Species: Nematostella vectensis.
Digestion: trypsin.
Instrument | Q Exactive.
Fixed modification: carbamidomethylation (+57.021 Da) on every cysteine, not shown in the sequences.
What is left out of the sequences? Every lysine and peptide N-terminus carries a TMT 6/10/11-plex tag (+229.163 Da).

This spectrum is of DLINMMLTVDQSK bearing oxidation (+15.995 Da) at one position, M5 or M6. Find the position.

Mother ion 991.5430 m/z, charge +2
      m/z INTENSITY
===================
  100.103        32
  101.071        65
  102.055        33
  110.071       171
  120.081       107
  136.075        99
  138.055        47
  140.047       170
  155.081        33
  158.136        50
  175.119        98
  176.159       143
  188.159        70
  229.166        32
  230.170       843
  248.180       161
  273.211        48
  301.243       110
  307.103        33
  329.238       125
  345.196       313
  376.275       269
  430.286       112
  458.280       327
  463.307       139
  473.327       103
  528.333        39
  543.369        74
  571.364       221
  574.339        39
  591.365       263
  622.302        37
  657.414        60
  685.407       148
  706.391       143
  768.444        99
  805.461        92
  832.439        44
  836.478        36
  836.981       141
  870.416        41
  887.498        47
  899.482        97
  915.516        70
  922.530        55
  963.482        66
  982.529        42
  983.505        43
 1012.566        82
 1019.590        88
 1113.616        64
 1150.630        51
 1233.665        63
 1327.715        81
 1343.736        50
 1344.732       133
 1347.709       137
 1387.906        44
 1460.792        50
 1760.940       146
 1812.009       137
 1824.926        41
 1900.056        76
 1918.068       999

When tested against b5 at 832.439 and y8 at 1150.630, the placement at M5 holds and the placement at M6 does not. Site: M5. Peptide: DLINM(+15.99)MLTVDQSK.

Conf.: 0.99
Fragment ions:
101.071	Q immonium
230.170	cleaved tag
345.196	b1
376.275	y1
430.286	a2
458.280	b2
463.307	y2
543.369	a3
571.364	b3
574.339	y3-NH3
591.365	y3
657.414	a4
685.407	b4
706.391	y4
768.444	b5-CH4SO
805.461	y5
832.439	b5
899.482	b6-CH4SO
963.482	b6
982.529	p-H2O++
1012.566	b7-CH4SO
1019.590	y7
1113.616	b8-CH4SO
1150.630	y8
1233.665	y9-CH4SO
1327.715	b10-CH4SO
1347.709	y10-CH4SO
1460.792	y11-CH4SO